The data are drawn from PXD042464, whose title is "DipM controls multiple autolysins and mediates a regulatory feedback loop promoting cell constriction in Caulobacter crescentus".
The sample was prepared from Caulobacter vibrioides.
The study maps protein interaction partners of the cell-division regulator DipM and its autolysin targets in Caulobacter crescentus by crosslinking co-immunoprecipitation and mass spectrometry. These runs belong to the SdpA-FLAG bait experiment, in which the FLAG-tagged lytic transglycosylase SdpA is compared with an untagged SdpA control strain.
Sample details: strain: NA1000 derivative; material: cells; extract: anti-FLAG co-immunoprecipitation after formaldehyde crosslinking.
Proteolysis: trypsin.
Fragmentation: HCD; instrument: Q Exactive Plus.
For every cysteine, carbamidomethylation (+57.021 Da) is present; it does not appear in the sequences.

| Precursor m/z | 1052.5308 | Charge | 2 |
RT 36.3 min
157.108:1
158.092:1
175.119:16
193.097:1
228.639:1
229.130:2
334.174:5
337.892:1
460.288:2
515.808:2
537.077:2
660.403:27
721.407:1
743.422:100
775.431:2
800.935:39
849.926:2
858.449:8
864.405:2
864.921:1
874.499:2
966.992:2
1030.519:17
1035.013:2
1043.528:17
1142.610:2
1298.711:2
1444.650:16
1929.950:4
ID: TASEDDGLGVERVDTVTLAR [90%]
Modified residues: none; Precursor error: +1.3 ppm; Protein: Acylamino-acid-releasing enzyme (CCNA_03355, A0A0H3CC42); Residues: 177-196; Organism: Caulobacter vibrioides
Annotation:
157.108:1 y1-H2O+
158.092:1 y1-NH3+
175.119:16 y1+
193.097:1 unknown
228.639:1 unknown
229.130:2 y2-NH3+
334.174:5 unknown
337.892:1 unknown
460.288:2 y4+
515.808:2 unknown
537.077:2 unknown
660.403:27 y6+
721.407:1 unknown
743.422:100 y14++
775.431:2 y7+
800.935:39 y15++
849.926:2 unknown
858.449:8 y16++
864.405:2 b17-H2O++
864.921:1 unknown
874.499:2 y8+
966.992:2 unknown
1030.519:17 unknown
1035.013:2 unknown
1043.528:17 parent-H2O++
1142.610:2 y10-NH3+
1298.711:2 y12-NH3+
1444.650:16 b14+
1929.950:4 b19+